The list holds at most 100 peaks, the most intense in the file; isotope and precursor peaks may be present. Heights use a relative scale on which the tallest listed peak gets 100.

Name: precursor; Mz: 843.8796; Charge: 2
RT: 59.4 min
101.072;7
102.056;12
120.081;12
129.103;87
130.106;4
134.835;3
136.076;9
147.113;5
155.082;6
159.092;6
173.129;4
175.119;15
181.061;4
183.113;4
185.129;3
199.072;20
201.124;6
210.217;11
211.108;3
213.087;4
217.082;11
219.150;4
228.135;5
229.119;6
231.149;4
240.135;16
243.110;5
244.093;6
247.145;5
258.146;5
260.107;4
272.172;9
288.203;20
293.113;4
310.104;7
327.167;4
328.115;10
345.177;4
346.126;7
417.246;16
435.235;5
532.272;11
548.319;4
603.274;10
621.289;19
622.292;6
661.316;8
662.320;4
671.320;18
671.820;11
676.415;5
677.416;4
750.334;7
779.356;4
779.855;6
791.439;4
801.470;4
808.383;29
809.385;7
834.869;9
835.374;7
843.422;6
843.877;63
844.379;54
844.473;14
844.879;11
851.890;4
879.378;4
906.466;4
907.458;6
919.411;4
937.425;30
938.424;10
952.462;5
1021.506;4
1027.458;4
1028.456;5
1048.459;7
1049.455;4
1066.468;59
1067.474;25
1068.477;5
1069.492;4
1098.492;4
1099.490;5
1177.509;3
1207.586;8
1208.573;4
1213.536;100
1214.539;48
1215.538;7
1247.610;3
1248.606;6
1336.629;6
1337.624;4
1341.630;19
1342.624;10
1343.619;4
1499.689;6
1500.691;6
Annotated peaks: 1213.536 y9, 843.877 parent^2, 1066.468 y8, 844.379 parent^2 iso1, 1214.539 y9 iso1, 937.425 y7, 808.383 y6, 1067.474 y8 iso1, 199.072 b2-H2O, 288.203 y2, 621.289 b5, 1341.630 y10, 671.320 y10^2, 240.135 int EK-H2O, 417.246 y3, 175.119 y1, 102.056 a1, 120.081 F immonium, 844.879 parent^2 iso2, 217.082 b2, 532.272 y4, 671.820 y10^2 iso1, 328.115 b3-H2O, 1342.624 y10 iso1, 938.424 y7 iso1, 603.274 b5-H2O, 834.869 parent-H2O^2, 661.316 y5, 750.334 b6, 1048.459 y8-H2O, 346.126 b3, 835.374 parent-H2O^2 iso1, 1215.538 y9 iso2, 809.385 y6 iso1, 622.292 b5 iso1, 779.855 y12^2 iso1, 1068.477 y8 iso2, 258.146 int EK, 345.177 int SEK, 919.411 y7-H2O, 779.356 y12^2, 1049.455 y8-H2O iso1, 327.167 int SEK-H2O, 879.378 b7, 1343.619 y10 iso2, 662.320 y5 iso1
Top candidate: (+42.01)-SSEKFEEFEDELR
Confidence in the match: 99%
Error: +1.5 ppm
Matched intensity: 68%
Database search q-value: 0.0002
From protein: Vesicle transport through interaction with t-SNAREs homolog 1B-like (LOC116302722, A0A6P8IM80)
Position in protein: 2-14
Measured neutral mass: 1685.745 Da

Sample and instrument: The analysed material came from Actinia fragacea. Peptides were produced with trypsin as the protease. Precursors were fragmented using HCD; instrument: Q Exactive HF.